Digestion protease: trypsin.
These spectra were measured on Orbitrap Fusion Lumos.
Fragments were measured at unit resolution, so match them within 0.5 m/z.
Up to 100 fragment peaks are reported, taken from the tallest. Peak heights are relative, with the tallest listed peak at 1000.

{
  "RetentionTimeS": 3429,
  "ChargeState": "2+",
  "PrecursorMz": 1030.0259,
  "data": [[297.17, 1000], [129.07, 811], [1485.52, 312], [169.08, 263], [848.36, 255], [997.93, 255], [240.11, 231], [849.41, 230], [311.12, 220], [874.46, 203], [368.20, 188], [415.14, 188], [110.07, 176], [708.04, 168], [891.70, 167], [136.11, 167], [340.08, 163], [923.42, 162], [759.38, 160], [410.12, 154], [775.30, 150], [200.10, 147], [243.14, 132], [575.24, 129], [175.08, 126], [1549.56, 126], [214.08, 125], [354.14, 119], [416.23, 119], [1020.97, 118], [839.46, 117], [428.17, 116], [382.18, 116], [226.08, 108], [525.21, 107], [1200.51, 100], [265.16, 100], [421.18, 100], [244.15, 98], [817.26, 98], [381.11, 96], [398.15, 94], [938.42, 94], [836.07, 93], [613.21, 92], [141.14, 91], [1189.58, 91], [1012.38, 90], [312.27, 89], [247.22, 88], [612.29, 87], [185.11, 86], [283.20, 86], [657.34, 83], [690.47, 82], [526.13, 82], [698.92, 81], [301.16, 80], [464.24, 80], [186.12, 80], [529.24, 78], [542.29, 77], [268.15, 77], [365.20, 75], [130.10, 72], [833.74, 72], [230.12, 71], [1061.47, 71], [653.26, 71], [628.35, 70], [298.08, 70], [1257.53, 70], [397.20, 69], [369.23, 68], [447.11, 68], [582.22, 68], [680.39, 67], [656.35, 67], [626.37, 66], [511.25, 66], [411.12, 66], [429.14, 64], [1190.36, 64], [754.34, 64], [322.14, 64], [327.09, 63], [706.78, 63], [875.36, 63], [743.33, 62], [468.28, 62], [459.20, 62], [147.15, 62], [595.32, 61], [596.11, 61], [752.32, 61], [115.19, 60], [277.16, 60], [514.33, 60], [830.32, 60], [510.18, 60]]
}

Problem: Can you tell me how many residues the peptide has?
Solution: Peptide length = 20 residues.

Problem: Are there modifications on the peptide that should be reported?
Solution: Affirmative: oxidation on M8.

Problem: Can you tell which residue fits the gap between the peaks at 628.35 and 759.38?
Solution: Difference 131.03, in line with methionine (M) (residue mass 131.04).

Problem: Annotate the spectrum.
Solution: 175.08 y1 +R | 529.24 y5 | 628.35 y6 +V | 759.38 y7 +M | 653.26 y12^2 | 1549.56 y14 +PM(ox) | 775.30 y14^2 | 839.46 y15^2 +K | 923.42 y17^2 +PA | 214.08 b3 +AAA | 311.12 b4 +P | 382.18 b5 +A | 510.18 b6 +K | 754.34 b8 +PM(ox) | 398.15 y4-H2O | 511.25 y5-H2O | 115.19 a2 | 283.20 a4 | 354.14 a5 | 1020.97 prec-H2O^2 | 136.11 imm. Y

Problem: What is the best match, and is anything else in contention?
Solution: AAAPAKPM(ox)GPNDYMVIGLAR
Assignment confidence: highly likely, 95%
Runners-up: AAAPAKPMGPNDYM(ox)VIGLAR, less likely, 5%
The peaks do not settle the modification site.

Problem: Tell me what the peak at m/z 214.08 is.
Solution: That's b3 at m/z 214.08, in other words the first 3 residues (AAA), charge 1+.

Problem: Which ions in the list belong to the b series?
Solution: b3, b4, b5, b6 and b8.